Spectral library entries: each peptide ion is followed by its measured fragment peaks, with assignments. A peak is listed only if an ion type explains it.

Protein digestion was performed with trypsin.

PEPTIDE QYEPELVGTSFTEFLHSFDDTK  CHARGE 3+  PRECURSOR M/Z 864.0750
[102.055, 62] immonium E
[120.081, 83] immonium F
[136.076, 34] immonium Y
[248.156, 88] y2
[264.135, 65] a2
[292.130, 52] b2
[340.188, 93] internal PEL
[403.160, 59] b3-H2O
[421.172, 66] b3
[712.313, 83] y6
[841.411, 34] b7-H2O
[849.374, 88] y7
[962.459, 50] y8
[1104.514, 36] b10
[1109.534, 56] y9
[1238.576, 34] y10
[1339.606, 57] y11
[1573.729, 36] y13
[1731.794, 44] y15
[1830.854, 65] y16
[1943.933, 43] y17
[2170.033, 100] y19
How sure: high, 99%